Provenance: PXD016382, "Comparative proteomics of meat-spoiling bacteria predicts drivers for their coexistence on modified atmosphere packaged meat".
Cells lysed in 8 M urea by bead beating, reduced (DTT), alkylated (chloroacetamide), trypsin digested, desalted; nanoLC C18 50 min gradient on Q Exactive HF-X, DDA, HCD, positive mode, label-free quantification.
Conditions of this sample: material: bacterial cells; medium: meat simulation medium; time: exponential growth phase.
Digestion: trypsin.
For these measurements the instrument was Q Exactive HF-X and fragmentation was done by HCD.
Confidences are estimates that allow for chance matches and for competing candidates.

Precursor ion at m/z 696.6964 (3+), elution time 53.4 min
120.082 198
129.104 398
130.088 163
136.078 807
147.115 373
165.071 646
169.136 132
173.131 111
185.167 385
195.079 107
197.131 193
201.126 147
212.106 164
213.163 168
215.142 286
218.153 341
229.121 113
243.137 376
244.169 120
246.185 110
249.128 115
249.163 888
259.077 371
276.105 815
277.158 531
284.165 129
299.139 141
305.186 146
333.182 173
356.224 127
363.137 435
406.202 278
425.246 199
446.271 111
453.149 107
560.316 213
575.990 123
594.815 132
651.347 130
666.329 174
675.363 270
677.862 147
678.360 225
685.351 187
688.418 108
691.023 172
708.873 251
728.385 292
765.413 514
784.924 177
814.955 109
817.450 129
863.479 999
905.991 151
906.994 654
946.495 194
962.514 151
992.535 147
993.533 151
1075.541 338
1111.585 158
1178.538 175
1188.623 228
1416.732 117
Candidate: M[+15.9949]QSPVLDLLEEEKGEQVK (firm, 99%)
Chemical formula: C89H150N22O33S
Calculated mass: 2087.0456 Da
Share of listed intensity explained: 59%
Backbone bonds with an ion: 12 of 17
Taxon: Carnobacterium divergens
Ions assigned:
y15²⁺	863.479
b2	276.105
y16²⁺	906.994
y13²⁺	765.413
b3	363.137
y1-H2O	129.104
int(VL-CO)	185.167
int(LE)	243.137
y1	147.115
b2-NH3	259.077
y9	1075.541
int(LE-CO)	215.142
precursor-CH4SO³⁺	675.363
y12²⁺	708.873
y10	1188.623
y5	560.316
int(PVLD)	425.246
y8	946.495
int(PV)	197.131
precursor-NH3³⁺	691.023
int(VL)	213.163
b2-CH4SO	212.106
y1-NH3	130.088
y17-NH3²⁺	962.514
int(LD-CO)	201.126
b3-CH4SO	299.139
y10²⁺	594.815
int(PV-CO)	169.136
int(SPV)	284.165
y7	817.450
int(LLE)	356.224
y15³⁺	575.990
y12	1416.732
int(LD)	229.121
y2	246.185
y14²⁺	814.955